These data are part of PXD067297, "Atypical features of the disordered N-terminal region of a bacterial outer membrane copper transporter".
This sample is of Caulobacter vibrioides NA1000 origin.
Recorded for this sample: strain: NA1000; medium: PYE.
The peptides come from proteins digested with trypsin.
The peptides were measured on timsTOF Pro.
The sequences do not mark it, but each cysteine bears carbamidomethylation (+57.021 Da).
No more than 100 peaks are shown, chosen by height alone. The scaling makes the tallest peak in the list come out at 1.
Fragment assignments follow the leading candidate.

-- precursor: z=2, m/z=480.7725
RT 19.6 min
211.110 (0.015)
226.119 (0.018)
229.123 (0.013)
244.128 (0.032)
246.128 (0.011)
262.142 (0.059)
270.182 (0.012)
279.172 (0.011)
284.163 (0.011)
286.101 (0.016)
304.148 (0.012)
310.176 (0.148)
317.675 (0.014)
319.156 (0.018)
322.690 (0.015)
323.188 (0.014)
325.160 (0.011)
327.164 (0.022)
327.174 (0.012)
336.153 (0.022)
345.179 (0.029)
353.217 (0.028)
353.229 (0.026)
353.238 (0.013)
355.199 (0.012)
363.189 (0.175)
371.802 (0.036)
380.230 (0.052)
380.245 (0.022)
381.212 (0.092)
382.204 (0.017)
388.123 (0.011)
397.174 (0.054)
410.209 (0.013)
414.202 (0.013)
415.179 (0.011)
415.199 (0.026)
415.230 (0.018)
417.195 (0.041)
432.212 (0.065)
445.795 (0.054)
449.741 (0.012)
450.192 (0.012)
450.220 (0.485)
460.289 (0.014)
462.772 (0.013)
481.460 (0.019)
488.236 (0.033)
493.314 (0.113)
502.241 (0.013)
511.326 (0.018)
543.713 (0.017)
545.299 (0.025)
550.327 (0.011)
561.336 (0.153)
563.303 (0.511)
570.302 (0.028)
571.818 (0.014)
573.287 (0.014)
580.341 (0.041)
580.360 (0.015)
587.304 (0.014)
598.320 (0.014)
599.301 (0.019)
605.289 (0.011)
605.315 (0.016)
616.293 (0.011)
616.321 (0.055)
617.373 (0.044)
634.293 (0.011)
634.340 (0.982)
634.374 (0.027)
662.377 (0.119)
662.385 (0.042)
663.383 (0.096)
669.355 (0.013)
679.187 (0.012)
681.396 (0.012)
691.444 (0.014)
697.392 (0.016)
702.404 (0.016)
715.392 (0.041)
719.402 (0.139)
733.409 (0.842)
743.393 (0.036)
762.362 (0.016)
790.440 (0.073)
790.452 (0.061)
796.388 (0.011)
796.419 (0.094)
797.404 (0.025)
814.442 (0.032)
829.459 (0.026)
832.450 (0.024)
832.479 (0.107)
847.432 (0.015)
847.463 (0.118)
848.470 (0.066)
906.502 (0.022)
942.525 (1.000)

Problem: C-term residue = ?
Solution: Lysine (K)

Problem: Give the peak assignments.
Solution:
262.142,y2+ +DK
363.189,y3+ +T
450.220,y4+ +S
563.303,y5+ +L
634.340,y6+ +A
317.675,y6++
733.409,y7+ +V
832.479,y8+ +V
511.326,b5+
244.128,y2-H2O+
345.179,y3-H2O+
432.212,y4-H2O+
545.299,y5-H2O+
715.392,y7-H2O+
211.110,b2-NH3+
310.176,b3-NH3+
380.230,b4-H2O+
381.212,b4-NH3+
493.314,b5-H2O+
580.341,b6-H2O+
681.396,b7-H2O+
796.419,b8-H2O+
797.404,b8-NH3+
270.182,internal VVA

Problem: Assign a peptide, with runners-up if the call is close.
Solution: QVVALSTDK
Match confidence: 0.99
Probably mixed in: LGAGTTVSVR (2+, m/z 480.78): y4+ 460.289, y5+ 561.336, y6+ 662.385, y7+ 719.402, y8+ 790.440, y9+ 847.463